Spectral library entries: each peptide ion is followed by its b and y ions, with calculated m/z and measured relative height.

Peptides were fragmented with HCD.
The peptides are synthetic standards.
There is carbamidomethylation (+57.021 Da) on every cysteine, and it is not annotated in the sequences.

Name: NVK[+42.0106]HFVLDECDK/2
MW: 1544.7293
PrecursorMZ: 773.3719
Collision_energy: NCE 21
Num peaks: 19
147.1128 11 y1
384.2242 48 b3
422.1704 9 y3
521.2831 29 b4
551.2130 59 y4
666.2399 27 y5
666.8163 100 y10++
668.3515 25 b5
716.3505 10 y11++
767.4199 32 b6
779.3240 34 y6
878.3924 28 y7
880.5040 34 b7
995.5309 44 b8
1025.4608 37 y8
1124.5735 12 b9
1162.5198 68 y9
1332.6252 23 y10
1399.6311 12 b11

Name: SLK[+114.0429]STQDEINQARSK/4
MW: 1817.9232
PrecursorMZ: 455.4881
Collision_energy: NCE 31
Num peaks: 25
147.1128 21 y1
201.1234 40 b2
222.1343 4 b3++
234.1448 7 y2
295.1745 3 y5++
352.1959 29 y6++
390.2459 13 y3
408.7379 43 y7++
443.2613 29 b3
461.2831 44 y4
473.2592 37 y8++
530.2933 10 b4
530.7727 100 y9++
540.2763 14 y13+++
558.2798 6 b14+++
589.3416 38 y5
594.8020 24 y10++
631.3409 6 b5
645.3259 16 y11++
688.8419 34 y12++
703.3846 86 y6
715.3495 4 b12++
816.4686 19 y7
945.5112 6 y8
1060.5382 7 y9

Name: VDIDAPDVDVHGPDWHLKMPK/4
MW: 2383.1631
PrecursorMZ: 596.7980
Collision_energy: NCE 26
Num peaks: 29
147.1128 2 y1
215.1026 33 b2
244.1656 6 y2
328.1867 4 b3
375.2061 3 y3
443.2137 5 b4
470.2653 13 y7++
482.2555 3 y12+++
503.3010 2 y4
514.2507 3 b5
553.6205 3 y14+++
576.3051 3 y9++
591.9629 3 y15+++
604.8159 9 y10++
616.3851 2 y5
624.3138 100 y16+++
647.9929 33 y17+++
673.3453 7 y11++
686.3351 13 y18+++
722.8795 7 y12++
724.0298 7 y19+++
762.3721 3 y20+++
780.3930 9 y13++
829.9272 7 y14++
887.4407 10 y15++
935.9670 48 y16++
939.5233 2 y7
971.4857 11 y17++
1028.9991 20 y18++

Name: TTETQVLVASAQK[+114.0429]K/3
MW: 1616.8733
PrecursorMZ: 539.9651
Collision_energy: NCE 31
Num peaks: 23
147.1128 2 y1
203.1026 20 b2
294.6768 3 y4++
332.1452 4 b3
338.1928 8 y5++
373.7114 6 y6++
389.2507 26 y2
423.2456 3 y7++
433.1929 3 b4
479.7876 1 y8++
517.3093 16 y3
561.2515 19 b5
588.3464 28 y4
643.8750 2 y11++
660.3199 45 b6
675.3784 74 y5
708.3963 2 y12++
746.4155 100 y6
773.4039 27 b7
845.4839 48 y7
872.4724 5 b8
958.5680 17 y8
1057.6365 5 y9

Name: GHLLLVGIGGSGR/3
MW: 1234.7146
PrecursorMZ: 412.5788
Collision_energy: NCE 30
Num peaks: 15
175.1190 10 y1
195.0876 7 b2
232.1404 3 y2
273.6534 2 y6++
308.1717 20 b3
319.1725 5 y3
376.1939 13 y4
421.2558 19 b4
433.2154 100 y5
534.3398 19 b5
546.2994 6 y6
603.3209 20 y7
633.4083 4 b6
690.4297 21 b7
702.3893 1 y8

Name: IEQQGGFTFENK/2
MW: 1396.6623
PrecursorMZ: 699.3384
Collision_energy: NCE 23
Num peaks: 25
147.1128 11 y1
243.1339 62 b2
261.1557 34 y2
371.1925 47 b3
390.1983 23 y3
450.2165 2 y8++
499.2511 26 b4
514.2458 5 y9++
537.2667 29 y4
556.2725 10 b5
578.2751 84 y10++
613.2940 3 b6
638.3144 38 y5
642.7964 21 y11++
760.3624 6 b7
785.3828 13 y6
842.4043 35 y7
861.4101 5 b8
899.4258 100 y8
1008.4785 5 b9
1027.4844 47 y9
1137.5211 8 b10
1155.5430 34 y10
1251.5641 4 b11
1284.5854 11 y11

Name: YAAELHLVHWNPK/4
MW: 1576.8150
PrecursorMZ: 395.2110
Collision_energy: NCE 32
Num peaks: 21
147.1128 34 y1
235.1077 14 b2
244.1656 100 y2
306.1448 4 b3
341.1770 16 y5++
344.1909 6 y8+++
358.2085 21 y3
381.8856 4 y9+++
447.2532 6 y7++
448.5788 6 y11+++
449.2451 5 b8++
515.7827 26 y8++
544.2878 17 y4
572.3247 11 y9++
636.8460 7 y10++
672.3646 3 y11++
681.3467 16 y5
780.4152 19 y6
798.4145 2 b7
893.4992 15 y7
1030.5581 8 y8

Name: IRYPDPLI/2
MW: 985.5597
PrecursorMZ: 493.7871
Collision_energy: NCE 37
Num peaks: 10
132.1019 15 y1
245.1860 5 y2
270.1924 8 b2
323.1714 7 b5++
371.6978 6 b6++
433.2558 6 b3
530.3085 2 b4
645.3355 100 b5
742.3882 22 b6
855.4723 6 b7

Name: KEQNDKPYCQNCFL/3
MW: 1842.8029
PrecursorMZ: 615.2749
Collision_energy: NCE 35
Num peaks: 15
132.1019 100 y1
258.1448 11 b2
279.1703 49 y2
386.2034 17 b3
500.2463 5 b4
502.2458 43 b8++
582.2611 41 b9++
615.2733 47 b5
646.2904 26 b10++
681.3025 6 y5
703.3119 57 b11++
729.8107 7 y11++
743.3682 41 b6
783.3272 23 b12++
1003.4843 12 b8